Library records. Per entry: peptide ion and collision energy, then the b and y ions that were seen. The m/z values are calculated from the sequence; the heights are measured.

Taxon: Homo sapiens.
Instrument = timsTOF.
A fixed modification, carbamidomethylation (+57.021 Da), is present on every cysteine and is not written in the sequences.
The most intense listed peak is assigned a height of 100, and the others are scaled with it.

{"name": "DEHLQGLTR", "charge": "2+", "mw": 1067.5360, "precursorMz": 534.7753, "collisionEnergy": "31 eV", "data": [[382.14,43,"b3"],[446.27,53,"y4"],[495.22,22,"b4"],[574.33,100,"y5"],[623.28,35,"b5"],[680.30,19,"b6"],[687.41,47,"y6"],[793.38,21,"b7"],[824.47,15,"y7"]]}

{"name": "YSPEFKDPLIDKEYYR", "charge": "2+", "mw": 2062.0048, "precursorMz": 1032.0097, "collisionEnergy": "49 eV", "data": [[477.20,46,"b4"],[501.25,50,"y3"],[630.29,38,"y4"],[752.36,23,"b6"],[758.38,100,"y5"],[867.39,39,"b7"],[873.41,18,"y6"],[986.49,45,"y7"],[1099.58,67,"y8"],[1190.61,15,"b10"],[1196.63,29,"y9"],[1311.66,45,"y10"]]}

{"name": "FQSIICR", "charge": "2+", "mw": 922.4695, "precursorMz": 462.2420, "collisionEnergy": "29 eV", "data": [[363.17,85,"b3"],[448.23,93,"y3"],[561.32,30,"y4"],[648.35,100,"y5"],[776.41,75,"y6"]]}

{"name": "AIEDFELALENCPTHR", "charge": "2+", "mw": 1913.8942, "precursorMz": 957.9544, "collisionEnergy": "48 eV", "data": [[576.27,100,"b5"],[705.31,85,"b6"],[1026.48,68,"y8"],[1097.52,15,"y9"],[1210.60,54,"y10"]]}